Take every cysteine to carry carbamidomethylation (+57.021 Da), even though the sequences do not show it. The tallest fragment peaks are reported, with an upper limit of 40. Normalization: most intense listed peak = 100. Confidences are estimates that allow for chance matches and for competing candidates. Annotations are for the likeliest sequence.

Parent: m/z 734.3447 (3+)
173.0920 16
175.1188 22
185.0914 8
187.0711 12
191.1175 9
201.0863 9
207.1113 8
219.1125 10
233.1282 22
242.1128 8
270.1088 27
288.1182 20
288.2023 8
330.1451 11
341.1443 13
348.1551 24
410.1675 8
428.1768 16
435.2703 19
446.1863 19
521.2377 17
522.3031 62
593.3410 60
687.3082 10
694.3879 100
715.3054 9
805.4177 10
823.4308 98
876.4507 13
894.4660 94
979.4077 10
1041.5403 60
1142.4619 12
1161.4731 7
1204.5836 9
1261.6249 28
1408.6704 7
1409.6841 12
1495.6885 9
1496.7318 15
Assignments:
| m/z | ion |
|---|---|
| 173.0920 | internal-TA |
| 175.1188 | y1 |
| 185.0914 | internal-SP |
| 187.0711 | b2 |
| 191.1175 | internal-FA-CO |
| 201.0863 | internal-AE |
| 219.1125 | internal-FA |
| 270.1088 | b3-H2O |
| 288.1182 | b3 |
| 288.2023 | y2 |
| 330.1451 | internal-SPY-H2O |
| 341.1443 | b4-H2O |
| 348.1551 | internal-SPY |
| 428.1768 | b5-H2O |
| 435.2703 | y3 |
| 446.1863 | b5 |
| 522.3031 | y4 |
| 593.3410 | y5 |
| 694.3879 | y6 |
| 715.3054 | internal-PYSFGY |
| 805.4177 | y7-H2O |
| 823.4308 | y7 |
| 876.4507 | y8-H2O |
| 894.4660 | y8 |
| 979.4077 | b10-H2O |
| 1041.5403 | y9 |
| 1261.6249 | y11 |
Proposed peptide: ADTASPYSFGYFAETASFLR
Match confidence: confident, 99%
Also possible: none
Modified residues: none
Calculated monoisotopic mass: 2200.0113 Da
Backbone bonds with an ion: 13 of 19
From protein: Chromatin-remodeling ATPase INO80 (SMACR_05100, A0A8S8ZRN4)
Protein positions: 1453-1472
Taxon: Sordaria macrospora
Residues whose order the peaks leave open: A1-D2, A4-S5, P6-F9, G10-Y11

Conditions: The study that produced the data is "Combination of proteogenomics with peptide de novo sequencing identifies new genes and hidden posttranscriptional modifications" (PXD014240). Species of origin: Sordaria macrospora. Sample details: strain: R19027 (wild type); genotype: wild type; genome: PRJNA391581; material: mycelium; time: 7 days; medium: BMM liquid medium; method: trypsin digestion, pH 8. Enzyme: trypsin.